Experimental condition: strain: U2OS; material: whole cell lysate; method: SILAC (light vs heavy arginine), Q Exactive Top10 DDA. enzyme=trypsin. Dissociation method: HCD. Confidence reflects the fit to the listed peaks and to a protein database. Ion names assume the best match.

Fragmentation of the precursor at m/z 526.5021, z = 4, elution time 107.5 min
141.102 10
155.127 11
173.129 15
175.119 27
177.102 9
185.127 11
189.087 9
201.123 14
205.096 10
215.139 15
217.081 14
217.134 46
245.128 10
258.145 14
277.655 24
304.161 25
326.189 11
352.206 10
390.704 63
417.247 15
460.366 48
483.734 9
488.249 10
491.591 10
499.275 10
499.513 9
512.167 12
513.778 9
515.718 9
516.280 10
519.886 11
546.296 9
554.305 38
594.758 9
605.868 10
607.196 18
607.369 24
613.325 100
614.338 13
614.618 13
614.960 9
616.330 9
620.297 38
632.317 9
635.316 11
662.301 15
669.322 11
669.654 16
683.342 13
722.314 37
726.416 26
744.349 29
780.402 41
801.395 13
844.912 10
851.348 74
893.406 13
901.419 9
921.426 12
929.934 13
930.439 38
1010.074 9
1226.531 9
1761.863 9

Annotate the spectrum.
175.119 = y(1), 217.134 = a(2), 245.128 = b(2), 277.655 = y(4)^2, 304.161 = y(2), 390.704 = y(6)^2, 417.247 = y(3), 483.734 = y(8)^2, 554.305 = y(4), 620.297 = y(16)^3, 662.301 = b(12)^2, 669.322 = y(17)^3, 669.654 = y(17)^3+i, 683.342 = y(5), 744.349 = y(12)^2, 780.402 = y(6), 901.419 = y(15)^2, 921.426 = y(16)-NH3^2, 929.934 = y(16)^2, 1226.531 = y(10)-H2O

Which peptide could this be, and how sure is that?
PFGNSISRYN[Deamidated]GEPEHIER (prob. 98%)

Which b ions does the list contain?
b2 and b12.

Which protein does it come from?
Delta(14)-sterol reductase LBR (LBR, Q14739), residues 124 to 141.